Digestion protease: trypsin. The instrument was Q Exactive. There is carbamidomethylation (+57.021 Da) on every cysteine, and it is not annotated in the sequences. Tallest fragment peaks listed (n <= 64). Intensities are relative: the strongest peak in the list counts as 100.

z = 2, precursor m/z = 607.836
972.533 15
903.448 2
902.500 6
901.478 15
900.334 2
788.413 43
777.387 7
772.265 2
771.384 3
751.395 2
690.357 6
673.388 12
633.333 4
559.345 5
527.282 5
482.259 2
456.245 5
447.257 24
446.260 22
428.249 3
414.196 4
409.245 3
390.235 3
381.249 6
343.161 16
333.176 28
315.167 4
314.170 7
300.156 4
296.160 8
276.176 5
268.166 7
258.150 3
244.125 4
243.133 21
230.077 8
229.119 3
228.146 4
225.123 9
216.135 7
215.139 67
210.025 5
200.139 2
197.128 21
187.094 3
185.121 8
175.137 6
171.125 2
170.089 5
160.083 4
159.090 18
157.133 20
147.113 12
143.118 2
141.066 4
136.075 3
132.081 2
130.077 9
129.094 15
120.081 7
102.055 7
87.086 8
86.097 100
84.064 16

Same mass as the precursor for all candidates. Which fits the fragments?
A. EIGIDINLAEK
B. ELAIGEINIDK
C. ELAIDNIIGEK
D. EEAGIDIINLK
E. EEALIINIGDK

C, ELAIDNIIGEK. Counting the matched b and y ions gives 4 for A, 5 for B, 9 for C, 1 for D and 1 for E.

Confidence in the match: 99%
Fragment matches: 86.097 L/I immonium | 102.055 a1 | 147.113 y1 | 215.139 a2 | 225.123 b2-H2O | 229.119 internal ID | 230.077 internal DN | 243.133 b2 | 296.160 b3-H2O | 300.156 internal AID | 314.170 b3 | 315.167 y3-H2O | 333.176 y3 | 343.161 internal IDN | 409.245 b4-H2O | 414.196 internal AIDN | 428.249 y4-H2O | 446.260 y4 | 456.245 internal IDNI | 559.345 y5 | 673.388 y6 | 751.395 b7-H2O | 771.384 y7-NH3 | 788.413 y7 | 972.533 y9